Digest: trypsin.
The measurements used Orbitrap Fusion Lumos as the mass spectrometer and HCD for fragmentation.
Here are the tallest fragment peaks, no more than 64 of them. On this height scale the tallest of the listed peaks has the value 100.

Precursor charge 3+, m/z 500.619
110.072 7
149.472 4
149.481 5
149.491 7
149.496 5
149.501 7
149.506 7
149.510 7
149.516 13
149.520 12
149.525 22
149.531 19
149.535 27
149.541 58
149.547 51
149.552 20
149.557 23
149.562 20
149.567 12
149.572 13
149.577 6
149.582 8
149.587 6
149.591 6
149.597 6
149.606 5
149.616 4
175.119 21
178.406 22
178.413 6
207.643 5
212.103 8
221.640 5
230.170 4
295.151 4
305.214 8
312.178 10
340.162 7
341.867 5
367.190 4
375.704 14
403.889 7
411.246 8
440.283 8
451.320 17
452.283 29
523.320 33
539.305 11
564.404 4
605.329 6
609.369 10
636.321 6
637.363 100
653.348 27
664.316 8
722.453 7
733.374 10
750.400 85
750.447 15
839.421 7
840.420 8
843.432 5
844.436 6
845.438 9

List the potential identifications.
[TMTpro]-FANLPNQVHR - 99%

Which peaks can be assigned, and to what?
175.119 = y1, 312.178 = y2, 411.246 = y3, 539.305 = y4, 653.348 = y5, 750.400 = y6, 375.704 = y6 2+, 452.283 = b1, 523.320 = b2, 637.363 = b3, 750.447 = b4, 295.151 = y2-NH3, 636.321 = y5-NH3, 733.374 = y6-NH3, 367.190 = y6-NH3 2+, 609.369 = a3, 722.453 = a4, 212.103 = int PN, 340.162 = int PNQ, 110.072 = immonium H, 305.214 = whole tag

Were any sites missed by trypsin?
No.

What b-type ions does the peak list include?
b1, b2, b3 and b4.